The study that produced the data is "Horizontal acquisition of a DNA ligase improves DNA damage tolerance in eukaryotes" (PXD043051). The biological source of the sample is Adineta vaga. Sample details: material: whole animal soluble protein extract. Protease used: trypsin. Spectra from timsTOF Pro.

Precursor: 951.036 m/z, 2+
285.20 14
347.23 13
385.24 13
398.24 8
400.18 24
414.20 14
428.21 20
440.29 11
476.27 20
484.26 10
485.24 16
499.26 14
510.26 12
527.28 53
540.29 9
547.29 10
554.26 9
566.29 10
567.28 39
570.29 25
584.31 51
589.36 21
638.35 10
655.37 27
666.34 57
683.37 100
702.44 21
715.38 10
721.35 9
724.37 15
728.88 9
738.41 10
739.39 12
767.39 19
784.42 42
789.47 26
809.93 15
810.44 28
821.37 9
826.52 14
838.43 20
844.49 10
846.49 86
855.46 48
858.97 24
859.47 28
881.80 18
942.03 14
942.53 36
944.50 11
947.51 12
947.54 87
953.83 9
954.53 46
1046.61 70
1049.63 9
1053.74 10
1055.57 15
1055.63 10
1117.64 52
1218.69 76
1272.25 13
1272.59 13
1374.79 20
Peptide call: LAVNEGVTAVTGSILESLK
Match confidence: 99%
Next best: nothing close
Calculated mass: 1900.0517 Da | Matched intensity: 73% | Bonds covered: 14 of 18 | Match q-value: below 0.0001 | Residues the ladder does not order: L1-A2, V3-N4, S17-K19
Interpreted peaks:
| m/z | ion |
|---|---|
| 347.23 | y(3)+ |
| 398.24 | b(4)+ |
| 400.18 | internal VNEG |
| 414.20 | internal AVNE |
| 476.27 | y(4)+ |
| 510.26 | b(5)-NH3+ |
| 527.28 | b(5)+ |
| 566.29 | b(6)-H2O+ |
| 567.28 | b(6)-NH3+ |
| 584.31 | b(6)+ |
| 589.36 | y(5)+ |
| 666.34 | b(7)-NH3+ |
| 683.37 | b(7)+ |
| 702.44 | y(6)+ |
| 767.39 | b(8)-NH3+ |
| 784.42 | b(8)+ |
| 789.47 | y(7)+ |
| 838.43 | b(9)-NH3+ |
| 846.49 | y(8)+ |
| 855.46 | b(9)+ |
| 858.97 | y(17)++ |
| 859.47 | y(17)++ isotope |
| 942.03 | prec-H2O++ |
| 942.53 | prec-NH3++ |
| 947.54 | y(9)+ |
| 954.53 | b(10)+ |
| 1046.61 | y(10)+ |
| 1055.57 | b(11)+ |
| 1117.64 | y(11)+ |
| 1218.69 | y(12)+ |
| 1374.79 | y(14)+ |